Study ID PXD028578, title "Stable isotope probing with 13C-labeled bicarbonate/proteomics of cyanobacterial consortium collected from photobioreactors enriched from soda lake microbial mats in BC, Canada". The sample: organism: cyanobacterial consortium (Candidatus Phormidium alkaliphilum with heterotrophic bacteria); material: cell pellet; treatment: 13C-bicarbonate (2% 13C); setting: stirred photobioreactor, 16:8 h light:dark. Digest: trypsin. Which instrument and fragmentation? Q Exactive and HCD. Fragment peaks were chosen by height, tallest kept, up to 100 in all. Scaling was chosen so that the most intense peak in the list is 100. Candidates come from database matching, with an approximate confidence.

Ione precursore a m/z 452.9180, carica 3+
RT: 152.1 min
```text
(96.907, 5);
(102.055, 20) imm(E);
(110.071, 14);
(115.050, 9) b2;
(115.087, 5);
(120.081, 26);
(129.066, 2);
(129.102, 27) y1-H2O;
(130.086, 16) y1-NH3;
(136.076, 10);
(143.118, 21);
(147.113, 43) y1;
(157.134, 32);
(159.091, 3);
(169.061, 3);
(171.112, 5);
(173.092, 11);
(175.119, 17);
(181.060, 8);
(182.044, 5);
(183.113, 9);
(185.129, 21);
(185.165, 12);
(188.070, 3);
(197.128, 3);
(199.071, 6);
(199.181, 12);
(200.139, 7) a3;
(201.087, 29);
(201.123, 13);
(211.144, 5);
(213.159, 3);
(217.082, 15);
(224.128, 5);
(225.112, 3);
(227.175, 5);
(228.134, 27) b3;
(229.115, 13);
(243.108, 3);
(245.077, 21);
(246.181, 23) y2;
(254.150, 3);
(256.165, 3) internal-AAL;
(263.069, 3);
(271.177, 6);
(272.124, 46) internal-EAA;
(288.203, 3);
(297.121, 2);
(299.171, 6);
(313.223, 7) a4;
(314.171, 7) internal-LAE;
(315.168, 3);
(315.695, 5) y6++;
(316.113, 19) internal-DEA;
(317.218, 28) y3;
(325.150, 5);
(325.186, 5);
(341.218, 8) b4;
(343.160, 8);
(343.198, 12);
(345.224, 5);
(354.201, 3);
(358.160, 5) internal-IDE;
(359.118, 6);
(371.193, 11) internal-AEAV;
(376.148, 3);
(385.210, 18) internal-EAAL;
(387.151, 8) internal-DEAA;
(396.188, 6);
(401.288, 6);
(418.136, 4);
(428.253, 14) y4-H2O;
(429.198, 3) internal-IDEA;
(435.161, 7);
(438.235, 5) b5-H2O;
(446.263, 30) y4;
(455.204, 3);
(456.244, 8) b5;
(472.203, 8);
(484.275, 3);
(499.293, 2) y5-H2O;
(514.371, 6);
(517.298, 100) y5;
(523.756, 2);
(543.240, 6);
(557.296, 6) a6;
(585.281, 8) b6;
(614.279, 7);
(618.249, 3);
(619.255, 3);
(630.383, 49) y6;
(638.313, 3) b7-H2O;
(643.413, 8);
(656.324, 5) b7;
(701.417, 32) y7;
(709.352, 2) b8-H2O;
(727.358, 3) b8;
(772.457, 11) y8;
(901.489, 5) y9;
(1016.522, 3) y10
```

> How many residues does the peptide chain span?
14 amino acid residues.

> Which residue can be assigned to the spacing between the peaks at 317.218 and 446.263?
With a residue mass of 129.043, glutamate (E) matches the gap of 129.045.

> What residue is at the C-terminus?
K, lysine.

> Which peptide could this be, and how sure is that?
GGLIDEAALAEAVK
Confidence: 99%
Alternative assignments: none

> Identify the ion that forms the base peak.
m/z 517.298, ion y5, the last 5 residues (AEAVK), charge 1+.

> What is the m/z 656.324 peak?
The ion at m/z 656.324 is b7, corresponding to the first 7 residues (GGLIDEA), charge 1+.

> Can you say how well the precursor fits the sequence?
Computed m/z 452.9172, giving +1.9 ppm error.